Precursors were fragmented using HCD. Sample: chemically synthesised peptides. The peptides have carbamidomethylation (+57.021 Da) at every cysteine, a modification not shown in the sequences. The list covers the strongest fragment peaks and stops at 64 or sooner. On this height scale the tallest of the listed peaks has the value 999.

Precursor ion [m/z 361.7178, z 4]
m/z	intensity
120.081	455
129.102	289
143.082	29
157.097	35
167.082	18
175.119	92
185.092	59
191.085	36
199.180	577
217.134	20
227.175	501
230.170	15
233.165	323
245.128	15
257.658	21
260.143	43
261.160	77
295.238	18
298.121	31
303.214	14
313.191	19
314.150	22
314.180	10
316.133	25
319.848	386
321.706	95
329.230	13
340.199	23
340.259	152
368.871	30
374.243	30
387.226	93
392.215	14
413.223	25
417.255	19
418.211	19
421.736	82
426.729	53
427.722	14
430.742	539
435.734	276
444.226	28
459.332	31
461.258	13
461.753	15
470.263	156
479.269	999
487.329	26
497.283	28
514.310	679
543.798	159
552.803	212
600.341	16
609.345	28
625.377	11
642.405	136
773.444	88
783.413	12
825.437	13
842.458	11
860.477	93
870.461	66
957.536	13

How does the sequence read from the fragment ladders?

The precursor sits at m/z 361.7178 with charge 4+, so the neutral mass is 1442.842 Da.

y ions: C-terminus first, starting mass water plus a proton (19.018):
y1 175.119: +156.101 = R
y2 303.214: +128.095 = K
y3 417.255: +114.041 = N
y4 514.310: +97.055 = P
y5 642.405: +128.095 = K
y6 773.444: +131.039 = M
y7 860.477: +87.033 = S
y8 957.536: +97.059 = P
Gap between the last y ion and the whole peptide (MH+): 486.31 = an unresolved gap

Here is the b series, read from the N-terminus and starting from a proton (1.007):
b2 227.175: +226.168 = a mass that would fit L/I + L/I
b3 340.259: +113.084 = L/I
b4 487.329: +147.070 = F

From these steps alone: <gap 226.168>LFPSMKPNKR. L is written for L/I.

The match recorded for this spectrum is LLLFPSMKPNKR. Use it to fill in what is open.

LL weighs 226.168, for the gap of 226.168.
The whole peptide comes to 1442.843 Da, against 1442.842 measured.

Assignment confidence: very strong, 99%
Peak assignments: 120.081 -> F immonium, 157.097 -> internal PS-CO, 167.082 -> internal PS-H2O, 175.119 -> y1, 185.092 -> internal PS, 199.180 -> a2, 217.134 -> internal FP-CO, 227.175 -> b2, 233.165 -> internal LF-CO, 245.128 -> internal FP, 257.658 -> y4^2+, 260.143 -> internal MK, 261.160 -> internal LF, 298.121 -> internal PSM-H2O, 303.214 -> y2, 313.191 -> y5-NH3^2+, 316.133 -> internal PSM, 319.848 -> y8^3+, 321.706 -> y5^2+, 340.199 -> internal KPN, 340.259 -> b3, 368.871 -> y9^3+, 374.243 -> internal LLF, 387.226 -> y6^2+, 417.255 -> y3, 421.736 -> y7-H2O^2+, 430.742 -> y7^2+, 444.226 -> internal PSMK, 459.332 -> a4, 470.263 -> y8-H2O^2+, 479.269 -> y8^2+, 487.329 -> b4, 497.283 -> y4-NH3, 514.310 -> y4, 543.798 -> y9-H2O^2+, 552.803 -> y9^2+, 600.341 -> y10-H2O^2+, 609.345 -> y10^2+, 625.377 -> y5-NH3, 642.405 -> y5, 773.444 -> y6, 860.477 -> y7, 957.536 -> y8